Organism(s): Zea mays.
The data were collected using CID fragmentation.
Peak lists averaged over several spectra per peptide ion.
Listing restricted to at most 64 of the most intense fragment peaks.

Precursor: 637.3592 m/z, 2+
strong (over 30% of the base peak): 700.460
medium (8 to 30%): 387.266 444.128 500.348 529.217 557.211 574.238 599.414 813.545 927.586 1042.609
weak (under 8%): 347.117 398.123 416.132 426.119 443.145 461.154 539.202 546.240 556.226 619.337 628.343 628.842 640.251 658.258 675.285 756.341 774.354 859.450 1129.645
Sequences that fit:
1. GSSDNITVIIVR (99%)
Elemental formula: C54H96N16O19
Explained intensity: 88%
Order taken from the database: G1-S2, I10-R12
Ions assigned: y3 (387.27), y4 (500.35), y5 (599.41), y6 (700.46), y7 (813.55), y8 (927.59), y9 (1042.61), y10 (1129.65), b4 (347.12), b5 (461.15), b6 (574.24), b7 (675.29), b8 (774.35), b5-H2O (443.15), b5-NH3 (444.13), b6-H2O (556.23), b6-NH3 (557.21), b7-NH3 (658.26), b8-H2O (756.34), a6 (546.24), prec-H2O 2+ (628.34), prec-NH3 2+ (628.84)